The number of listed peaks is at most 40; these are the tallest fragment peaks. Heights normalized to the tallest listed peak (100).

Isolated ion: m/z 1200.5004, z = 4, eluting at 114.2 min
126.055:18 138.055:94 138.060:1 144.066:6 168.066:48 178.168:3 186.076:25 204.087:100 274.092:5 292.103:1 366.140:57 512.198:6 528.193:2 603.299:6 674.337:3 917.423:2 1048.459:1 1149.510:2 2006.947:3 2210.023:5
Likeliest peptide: AVISMLN(HexNAc6Hex7Fuc1NeuAc1)ETMNEAPEETK as its M+2 isotope
Match confidence: 90%
Modified residues: an N-glycan of composition HexNAc6Hex7Fuc1NeuAc1 on N7
Elemental formula: C190H314N28O109S2
Theoretical neutral mass: 4795.9330 Da
Cleavages seen: 5 of 17
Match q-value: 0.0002
Protein: Excitatory amino acid transporter 2 (Slc1a2, P43006)
Position in protein: 209-226
Neutral mass: 4797.972 Da (M+2 peak)
Residues the ladder does not order: A1-E8, N11-E12, P14-K18
Fragment annotation:
126.055 18 ?
138.055 94 HexNAc fragment
138.060 1 ?
144.066 6 HexNAc fragment
168.066 48 HexNAc-2H2O
178.168 3 ?
186.076 25 HexNAc-H2O
204.087 100 HexNAc
274.092 5 NeuAc-H2O
292.103 1 NeuAc
366.140 57 HexHexNAc
512.198 6 HexHexNAcFuc
528.193 2 Hex2HexNAc
603.299 6 y5
674.337 3 y6
917.423 2 y8
1048.459 1 y9
1149.510 2 y10
2006.947 3 Y0
2210.023 5 Y1

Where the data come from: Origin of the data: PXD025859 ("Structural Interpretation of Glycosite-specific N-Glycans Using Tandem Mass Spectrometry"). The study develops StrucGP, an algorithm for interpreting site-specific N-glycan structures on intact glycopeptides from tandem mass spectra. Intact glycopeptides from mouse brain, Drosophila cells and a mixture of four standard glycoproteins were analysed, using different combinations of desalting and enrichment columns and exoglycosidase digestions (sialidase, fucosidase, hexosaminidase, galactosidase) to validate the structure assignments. Experimental condition: organism: Mus musculus; material: brain; treatment: untreated; extract: C18 desalting, MAX then HILIC glycopeptide enrichment. For digestion, trypsin was used. The instrument in this experiment was Orbitrap Fusion Lumos; ions were fragmented by HCD.